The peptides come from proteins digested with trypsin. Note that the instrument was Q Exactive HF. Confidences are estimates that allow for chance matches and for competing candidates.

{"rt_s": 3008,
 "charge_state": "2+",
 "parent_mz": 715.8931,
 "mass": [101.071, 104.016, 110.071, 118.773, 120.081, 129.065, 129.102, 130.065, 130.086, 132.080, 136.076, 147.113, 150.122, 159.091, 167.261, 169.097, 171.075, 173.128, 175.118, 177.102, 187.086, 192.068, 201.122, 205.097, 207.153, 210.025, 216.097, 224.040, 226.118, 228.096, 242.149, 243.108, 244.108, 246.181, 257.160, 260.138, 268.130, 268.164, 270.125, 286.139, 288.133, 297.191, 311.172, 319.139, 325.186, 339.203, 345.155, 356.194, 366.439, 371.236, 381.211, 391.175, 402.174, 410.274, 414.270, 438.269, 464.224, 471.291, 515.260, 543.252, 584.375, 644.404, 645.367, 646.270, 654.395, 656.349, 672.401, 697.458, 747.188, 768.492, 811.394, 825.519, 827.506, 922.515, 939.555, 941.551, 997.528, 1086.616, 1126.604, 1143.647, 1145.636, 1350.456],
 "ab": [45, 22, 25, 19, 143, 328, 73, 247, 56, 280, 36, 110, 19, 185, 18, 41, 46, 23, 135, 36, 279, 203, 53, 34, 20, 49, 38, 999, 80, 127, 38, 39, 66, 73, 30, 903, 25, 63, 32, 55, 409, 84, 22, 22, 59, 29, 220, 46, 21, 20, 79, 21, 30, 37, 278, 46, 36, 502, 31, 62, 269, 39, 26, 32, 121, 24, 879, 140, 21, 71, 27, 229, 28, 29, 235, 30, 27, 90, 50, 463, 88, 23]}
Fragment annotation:
101.071	internal GA-CO
120.081	imm F
129.065	internal GA
129.102	y1-H2O
130.086	y1-NH3
147.113	y1
159.091	imm W
169.097	internal PA
177.102	internal GF-CO
205.097	internal GF
226.118	internal GPA
242.149	internal GAL
243.108	internal NGA
244.108	internal WG
246.181	y2
260.138	a2
268.164	internal LGP
270.125	b2-H2O
288.133	b2
319.139	internal GFN
325.186	internal GPAV
339.203	internal LGPA
345.155	b3
356.194	internal NGAL
391.175	internal WGF
414.270	y4
471.291	y5
584.375	y6
697.458	y7
768.492	y8
825.519	y9
939.555	y10
1143.647	y12
Best hit: TWGFNGALLGPAVK (secure)
Modifications: none | Calculated monoisotopic mass: 1429.7718 Da | Precursor mass error: -0.1 ppm | Neutral mass: 1429.772 Da